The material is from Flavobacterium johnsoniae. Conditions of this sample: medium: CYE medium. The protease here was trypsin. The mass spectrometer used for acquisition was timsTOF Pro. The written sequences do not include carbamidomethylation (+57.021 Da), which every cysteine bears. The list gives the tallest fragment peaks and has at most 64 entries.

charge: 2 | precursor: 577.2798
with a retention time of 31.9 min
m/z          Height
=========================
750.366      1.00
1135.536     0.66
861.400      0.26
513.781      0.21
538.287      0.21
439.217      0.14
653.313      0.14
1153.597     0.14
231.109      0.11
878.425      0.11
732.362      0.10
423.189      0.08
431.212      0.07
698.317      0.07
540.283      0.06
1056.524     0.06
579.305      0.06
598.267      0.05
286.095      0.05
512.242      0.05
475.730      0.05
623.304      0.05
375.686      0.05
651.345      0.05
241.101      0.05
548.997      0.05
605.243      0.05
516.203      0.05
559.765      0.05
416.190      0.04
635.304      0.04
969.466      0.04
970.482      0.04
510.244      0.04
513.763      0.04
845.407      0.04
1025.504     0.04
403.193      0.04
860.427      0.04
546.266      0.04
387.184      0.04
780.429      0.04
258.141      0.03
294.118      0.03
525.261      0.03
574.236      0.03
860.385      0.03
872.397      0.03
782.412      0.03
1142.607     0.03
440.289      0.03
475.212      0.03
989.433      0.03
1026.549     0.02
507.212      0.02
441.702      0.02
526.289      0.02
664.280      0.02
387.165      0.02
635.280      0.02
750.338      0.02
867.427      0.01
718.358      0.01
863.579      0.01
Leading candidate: QFQPDVYEK
Probability correct: 99%
Close rivals: none
Precursor mass error: -0.1 ppm | Matched intensity: 44% | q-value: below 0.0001 | Stretches of unproven order: Q1-F2, Y7-K9
Marked peaks: y6 = 750.366; y7-NH3 = 861.400; y4 = 538.287; y3 = 439.217; y5 = 653.313; y7 = 878.425; y6-H2O = 732.362; b6-NH3 = 698.317; b5-H2O = 598.267; y6(2+) = 375.686; y5-H2O = 635.304; b7-H2O = 860.385; b8-H2O = 989.433; internal DVYE = 507.212; b3-NH3 = 387.165